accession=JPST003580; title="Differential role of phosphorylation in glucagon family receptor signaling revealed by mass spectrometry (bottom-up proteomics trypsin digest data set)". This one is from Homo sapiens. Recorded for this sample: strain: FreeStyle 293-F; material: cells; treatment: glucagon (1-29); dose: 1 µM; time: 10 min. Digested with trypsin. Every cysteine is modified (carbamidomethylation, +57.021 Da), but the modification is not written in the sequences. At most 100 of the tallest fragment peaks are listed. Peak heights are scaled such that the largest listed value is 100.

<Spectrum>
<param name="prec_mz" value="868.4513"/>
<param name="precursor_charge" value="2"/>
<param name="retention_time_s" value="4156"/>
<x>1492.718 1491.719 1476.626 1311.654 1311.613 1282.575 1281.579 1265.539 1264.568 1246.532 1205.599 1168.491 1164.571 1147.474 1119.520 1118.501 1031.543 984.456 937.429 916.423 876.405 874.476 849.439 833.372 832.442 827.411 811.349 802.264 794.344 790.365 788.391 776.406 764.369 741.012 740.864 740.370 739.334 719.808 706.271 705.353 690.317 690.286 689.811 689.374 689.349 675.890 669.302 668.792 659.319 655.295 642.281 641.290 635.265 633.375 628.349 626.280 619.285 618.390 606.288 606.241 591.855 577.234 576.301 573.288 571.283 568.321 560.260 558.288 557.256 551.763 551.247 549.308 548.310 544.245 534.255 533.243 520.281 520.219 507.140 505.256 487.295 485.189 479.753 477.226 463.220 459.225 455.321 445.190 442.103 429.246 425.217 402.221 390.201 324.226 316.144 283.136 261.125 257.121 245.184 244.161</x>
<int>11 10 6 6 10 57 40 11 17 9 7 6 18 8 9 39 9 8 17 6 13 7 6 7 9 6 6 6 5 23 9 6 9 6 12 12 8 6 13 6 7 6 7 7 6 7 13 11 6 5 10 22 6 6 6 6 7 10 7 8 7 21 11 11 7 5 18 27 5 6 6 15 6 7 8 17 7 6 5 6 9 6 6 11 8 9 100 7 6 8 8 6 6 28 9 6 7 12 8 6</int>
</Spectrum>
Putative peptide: FLESVEGNQNYPLLL, probability 0.99
Modified residues: none
Formula: C80H122N18O25
Precursor error: +3.0 ppm
Bonds covered: 8 of 14
Organism: Homo sapiens
Measured neutral mass: 1734.888 Da
Cleavage: one end was not made by the enzyme
Residues the ladder does not order: F1-E3, G7-N8, Q9-N10, P12-L13
Fragment assignments:
y2 245.184
PLL internal 324.226
b3 390.201
ESVE internal 445.190
y4 455.321
b4-H2O 459.225
b4 477.226
b5-H2O 558.288
b5 576.301
y5 618.390
b6 705.353
b8 876.405
y9 1031.543
b10 1118.501
b11-NH3 1264.568
b11 1281.579
b11 isotope 1282.575
b13 1491.719
b13 isotope 1492.718